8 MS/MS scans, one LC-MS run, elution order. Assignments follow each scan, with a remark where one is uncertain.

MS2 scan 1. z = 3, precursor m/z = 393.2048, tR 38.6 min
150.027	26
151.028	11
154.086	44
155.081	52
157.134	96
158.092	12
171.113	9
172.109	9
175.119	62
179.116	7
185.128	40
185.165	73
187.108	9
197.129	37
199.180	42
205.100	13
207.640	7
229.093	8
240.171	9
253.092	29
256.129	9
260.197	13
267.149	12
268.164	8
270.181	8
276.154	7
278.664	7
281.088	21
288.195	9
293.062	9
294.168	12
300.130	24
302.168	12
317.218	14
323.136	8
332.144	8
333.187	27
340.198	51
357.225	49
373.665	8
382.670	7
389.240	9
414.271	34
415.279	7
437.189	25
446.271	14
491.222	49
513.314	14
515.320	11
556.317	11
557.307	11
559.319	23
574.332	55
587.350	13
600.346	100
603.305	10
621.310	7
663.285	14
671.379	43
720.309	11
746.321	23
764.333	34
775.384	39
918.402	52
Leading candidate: [Formyl]-DHRPETPGIK - 45%; another sequence or form - 55%
Fragment assignments: y4²⁺ at 207.640; a2 at 253.092; int. TPG at 256.129; y2 at 260.197; int. PGI at 268.164; b2 at 281.088; y3 at 317.218; b5²⁺ at 332.144; b6-H2O²⁺ at 373.665; b6²⁺ at 382.670; y4 at 414.271; b3 at 437.189; y5 at 515.320; b5 at 663.285; b6-H2O at 746.321; b6 at 764.333; b8 at 918.402

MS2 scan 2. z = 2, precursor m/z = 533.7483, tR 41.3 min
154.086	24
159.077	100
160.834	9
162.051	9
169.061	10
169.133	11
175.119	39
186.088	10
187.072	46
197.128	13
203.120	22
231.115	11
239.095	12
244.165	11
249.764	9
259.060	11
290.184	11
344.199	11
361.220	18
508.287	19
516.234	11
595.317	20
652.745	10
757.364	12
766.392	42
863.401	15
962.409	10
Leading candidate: DANGNSFATR[Methyl] - 85%; another sequence or form - 15%
Fragment assignments: a2 at 159.077; b2-H2O at 169.061; int. AN at 186.088; b2 at 187.072; y2 at 290.184; y3-NH3 at 344.199; y3 at 361.220; y4 at 508.287; y5 at 595.317; y7 at 766.392; y8-NH3 at 863.401

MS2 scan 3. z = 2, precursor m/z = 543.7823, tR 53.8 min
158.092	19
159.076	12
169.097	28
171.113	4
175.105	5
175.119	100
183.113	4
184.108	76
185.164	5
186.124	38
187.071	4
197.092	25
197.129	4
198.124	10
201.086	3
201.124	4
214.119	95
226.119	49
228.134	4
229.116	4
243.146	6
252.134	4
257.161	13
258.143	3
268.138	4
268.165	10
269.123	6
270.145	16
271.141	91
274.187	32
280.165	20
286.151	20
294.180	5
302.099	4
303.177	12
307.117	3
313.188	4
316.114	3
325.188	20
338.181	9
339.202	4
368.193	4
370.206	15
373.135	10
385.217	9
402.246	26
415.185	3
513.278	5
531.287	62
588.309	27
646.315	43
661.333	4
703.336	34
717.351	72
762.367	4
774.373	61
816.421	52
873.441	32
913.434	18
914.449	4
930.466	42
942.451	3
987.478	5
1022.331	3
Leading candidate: [Carbamidomethyl]-VNVADEVQR - 75%; another sequence or form - 25%
Fragment assignments: y1-NH3 at 158.092; int. AD-CO at 159.076; int. VA at 171.113; y1 at 175.119; int. NV-CO at 186.124; int. AD at 187.071; int. EV-CO at 201.124; int. NV at 214.119; int. VQ at 228.134; int. EV at 229.116; a2 at 243.146; b2 at 271.141; y2-NH3 at 286.151; y2 at 303.177; int. ADE at 316.114; b3 at 370.206; y3-NH3 at 385.217; y3 at 402.246; int. VADE at 415.185; y4-H2O at 513.278; y4 at 531.287; y5 at 646.315; y6 at 717.351; y7 at 816.421; y8-NH3 at 913.434; y8 at 930.466

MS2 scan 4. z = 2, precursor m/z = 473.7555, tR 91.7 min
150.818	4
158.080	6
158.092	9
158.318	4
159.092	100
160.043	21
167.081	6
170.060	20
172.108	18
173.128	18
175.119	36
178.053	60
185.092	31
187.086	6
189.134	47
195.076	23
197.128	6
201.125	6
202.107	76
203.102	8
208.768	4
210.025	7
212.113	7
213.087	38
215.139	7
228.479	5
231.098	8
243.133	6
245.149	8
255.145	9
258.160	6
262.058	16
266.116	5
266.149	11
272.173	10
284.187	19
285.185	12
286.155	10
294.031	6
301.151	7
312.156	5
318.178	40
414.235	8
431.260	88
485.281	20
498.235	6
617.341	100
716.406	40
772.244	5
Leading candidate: ETVWLE[Methyl]R - 55%; ETVWLER[Methyl] - 35%
The peaks do not settle the modification site.
Fragment assignments (top candidate): y1-NH3 at 158.092; imm W at 159.092; int. TV-CO at 173.128; y1 at 175.119; int. TV at 201.125; a2 at 203.102; b2-H2O at 213.087; b2 at 231.098; int. VW-CO at 258.160; int. VW at 286.155; y2-NH3 at 301.151; b3-H2O at 312.156; y2 at 318.178; y3-NH3 at 414.235; y3 at 431.260; b4-H2O at 498.235; y4 at 617.341; y5 at 716.406

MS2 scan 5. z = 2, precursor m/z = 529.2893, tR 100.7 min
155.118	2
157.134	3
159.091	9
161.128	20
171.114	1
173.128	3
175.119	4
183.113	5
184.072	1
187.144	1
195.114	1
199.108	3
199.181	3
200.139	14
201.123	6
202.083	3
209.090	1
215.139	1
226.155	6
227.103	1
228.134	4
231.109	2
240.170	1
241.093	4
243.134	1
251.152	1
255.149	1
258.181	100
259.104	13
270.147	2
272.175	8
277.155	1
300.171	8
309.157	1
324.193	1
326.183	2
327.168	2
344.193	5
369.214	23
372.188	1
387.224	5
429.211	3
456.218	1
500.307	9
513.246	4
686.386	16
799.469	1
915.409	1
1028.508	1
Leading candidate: no reliable match

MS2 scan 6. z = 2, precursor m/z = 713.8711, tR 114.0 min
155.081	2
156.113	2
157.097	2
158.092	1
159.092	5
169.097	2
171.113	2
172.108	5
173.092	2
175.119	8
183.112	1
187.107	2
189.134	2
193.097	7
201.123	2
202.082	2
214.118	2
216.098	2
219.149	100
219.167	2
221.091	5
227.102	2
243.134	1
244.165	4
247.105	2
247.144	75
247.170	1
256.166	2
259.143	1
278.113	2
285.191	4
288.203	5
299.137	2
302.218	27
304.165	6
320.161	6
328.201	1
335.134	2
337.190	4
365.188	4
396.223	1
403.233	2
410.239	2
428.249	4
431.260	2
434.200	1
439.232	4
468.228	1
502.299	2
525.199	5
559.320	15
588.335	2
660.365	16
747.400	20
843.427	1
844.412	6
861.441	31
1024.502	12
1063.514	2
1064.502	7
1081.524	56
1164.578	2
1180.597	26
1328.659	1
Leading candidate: VFVGYNSTGAE[Methyl]LR - 45%; VFVGYNSTGAELR[Methyl] - 45%; another sequence or form - 10%
The peaks do not settle the modification site.
Fragment assignments (top candidate): int. VG at 157.097; y1-NH3 at 158.092; y1 at 175.119; int. GY-CO at 193.097; int. NS at 202.082; a2 at 219.149; int. GY at 221.091; b2 at 247.144; int. YN at 278.113; y2 at 288.203; int. FVG at 304.165; int. VGY at 320.161; b3-H2O at 328.201; int. GYN at 335.134; b4 at 403.233; y3 at 431.260; int. VGYN at 434.200; y4 at 502.299; y5 at 559.320; y6 at 660.365; y7 at 747.400; y8-H2O at 843.427; y8-NH3 at 844.412; y8 at 861.441; y9 at 1024.502; y10-H2O at 1063.514; y10-NH3 at 1064.502; y10 at 1081.524; y11 at 1180.597

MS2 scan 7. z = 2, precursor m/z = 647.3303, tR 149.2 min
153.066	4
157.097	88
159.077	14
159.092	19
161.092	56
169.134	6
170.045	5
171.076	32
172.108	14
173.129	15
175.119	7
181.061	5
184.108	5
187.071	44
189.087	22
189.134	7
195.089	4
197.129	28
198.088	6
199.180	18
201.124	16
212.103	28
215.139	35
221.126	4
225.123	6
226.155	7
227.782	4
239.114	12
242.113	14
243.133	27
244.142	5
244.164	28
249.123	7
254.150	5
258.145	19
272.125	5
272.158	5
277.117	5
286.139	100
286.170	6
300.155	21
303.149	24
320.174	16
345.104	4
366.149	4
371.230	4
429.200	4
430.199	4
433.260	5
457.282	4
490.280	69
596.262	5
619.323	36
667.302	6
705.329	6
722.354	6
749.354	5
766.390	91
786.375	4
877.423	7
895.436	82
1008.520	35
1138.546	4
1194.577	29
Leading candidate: VGEIEFEGLMR[Methyl] - 90%
Fragment assignments: b2 at 157.097; int. GE-CO at 159.077; y1-NH3 at 172.108; int. GE at 187.071; y1 at 189.134; int. EI-CO at 215.139; int. EI-H2O at 225.123; int. EI at 243.133; int. EF-CO at 249.123; a3 at 258.145; int. EF at 277.117; b3 at 286.139; int. GEI at 300.155; y2-NH3 at 303.149; y2 at 320.174; int. GEIE at 429.200; y3 at 433.260; y4 at 490.280; y5 at 619.323; y6-NH3 at 749.354; y6 at 766.390; b7-H2O at 786.375; y7-H2O at 877.423; y7 at 895.436; y8 at 1008.520; y10 at 1194.577

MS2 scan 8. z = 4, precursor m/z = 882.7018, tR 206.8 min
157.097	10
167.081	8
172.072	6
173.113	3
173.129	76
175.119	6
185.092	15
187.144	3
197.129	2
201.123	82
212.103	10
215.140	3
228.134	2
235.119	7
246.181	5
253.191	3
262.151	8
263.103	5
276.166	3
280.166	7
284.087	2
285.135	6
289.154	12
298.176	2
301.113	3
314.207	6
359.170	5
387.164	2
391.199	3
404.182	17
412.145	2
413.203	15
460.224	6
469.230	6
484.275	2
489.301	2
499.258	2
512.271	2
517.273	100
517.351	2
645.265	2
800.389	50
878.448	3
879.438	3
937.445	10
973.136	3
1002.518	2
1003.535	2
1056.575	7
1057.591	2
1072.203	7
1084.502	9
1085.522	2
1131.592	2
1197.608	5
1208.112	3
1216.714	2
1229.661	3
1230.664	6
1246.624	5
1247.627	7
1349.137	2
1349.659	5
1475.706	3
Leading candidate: TVIPSLDVFQLRPAC[Carbamidomethyl]QQVYN[Deamidated]LFHPADPSASR - 60%; TVIPSLDVFQLRPAC[Carbamidomethyl]QQVYNLFHPADPSASR at M+1 - 15%; another sequence or form - 25%
A deamidated peptide is hard to tell from a heavier isotope of the unmodified one.
Fragment assignments (top candidate): int. PS-CO at 157.097; int. PS-H2O at 167.081; a2 at 173.129; y1 at 175.119; int. PS at 185.092; b2 at 201.123; int. QV at 228.134; int. HP at 235.119; y2 at 262.151; int. IPS-H2O at 280.166; int. FH at 285.135; int. IPS at 298.176; b3 at 314.207; int. QVY at 391.199; int. PSLD at 413.203; y9-H2O²⁺ at 460.224; y9²⁺ at 469.230; y5-H2O at 499.258; int. PSLDV at 512.271; y5 at 517.273; y8 at 800.389; precursor-NH3⁴⁺ at 878.448; y9 at 937.445; y25³⁺ at 973.136; y28³⁺ at 1072.203; y10 at 1084.502; y11 at 1197.608; y13 at 1475.706

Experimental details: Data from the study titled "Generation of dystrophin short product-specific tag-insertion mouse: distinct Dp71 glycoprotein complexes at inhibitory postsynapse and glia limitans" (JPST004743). The sample derives from Mus musculus. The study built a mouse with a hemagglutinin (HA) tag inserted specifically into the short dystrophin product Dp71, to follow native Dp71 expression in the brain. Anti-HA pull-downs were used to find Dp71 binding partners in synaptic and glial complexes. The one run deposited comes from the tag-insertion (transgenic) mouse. Digestion of the proteins employed trypsin. Instrument = Q Exactive; fragmentation = HCD.